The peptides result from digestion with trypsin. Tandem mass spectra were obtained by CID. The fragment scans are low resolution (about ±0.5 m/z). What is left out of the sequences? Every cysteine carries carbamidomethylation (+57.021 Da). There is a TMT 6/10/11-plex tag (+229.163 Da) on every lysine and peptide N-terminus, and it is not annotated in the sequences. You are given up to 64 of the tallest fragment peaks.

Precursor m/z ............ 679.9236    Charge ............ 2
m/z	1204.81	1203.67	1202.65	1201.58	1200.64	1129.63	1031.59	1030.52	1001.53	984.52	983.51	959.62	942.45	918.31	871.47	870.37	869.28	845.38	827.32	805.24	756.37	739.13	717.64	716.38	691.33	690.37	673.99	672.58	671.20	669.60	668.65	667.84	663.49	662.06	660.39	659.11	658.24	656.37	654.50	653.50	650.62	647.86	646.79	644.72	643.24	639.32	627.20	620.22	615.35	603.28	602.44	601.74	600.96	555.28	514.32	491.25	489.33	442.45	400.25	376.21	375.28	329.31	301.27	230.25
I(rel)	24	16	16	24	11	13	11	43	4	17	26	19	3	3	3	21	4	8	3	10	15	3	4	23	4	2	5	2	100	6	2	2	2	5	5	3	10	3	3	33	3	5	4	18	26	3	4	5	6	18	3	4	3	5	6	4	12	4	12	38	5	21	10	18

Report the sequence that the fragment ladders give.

Charge 2+ and m/z 679.9236 put the neutral mass of the precursor at 1357.833 Da.

y ions read from the C-terminal end; the starting point is water plus a proton (19.018):
y1 376.21: +357.19 = K(+229.16)
y2 489.33: +113.12 = L/I
y3 603.28: +113.95 = N
y4 716.38: +113.10 = L/I
y5 845.38: +129.00 = E
y6 959.62: +114.24 = N
y7 1030.52: +70.90 = A
Subtract the last y ion from the whole peptide (MH+): 328.32 = V with the terminal +229.16

In the b series, reading runs from the N-terminus and begins at a proton (1.007):
b1 329.31: +328.30 = V with the terminal +229.16
b2 400.25: +70.94 = A
b3 514.32: +114.07 = N
b4 643.24: +128.92 = E
b5 756.37: +113.13 = L/I
b6 870.37: +114.00 = N
b7 983.51: +113.14 = L/I
From: last b ion; to: whole peptide (MH+ - H2O); difference: 357.32 = K(+229.16)

So the match is VANELNIK, and its mass works out to 1357.833 Da. Caveat: nothing in these steps tells L from I.

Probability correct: 0.99
Assigned peaks: 671.20: precursor-H2O^2+; 1030.52: y7; 376.21: y1; 983.51: b7; 643.24: b4; 716.38: y4; 329.31: b1; 870.37: b6; 959.62: y6; 603.28: y3; 984.52: b7 M+1; 756.37: b5; 489.33: y2; 400.25: b2; 1031.59: y7 M+1; 301.27: a1; 845.38: y5; 514.32: b3; 615.35: a4; 871.47: b6 M+1; 942.45: y6-NH3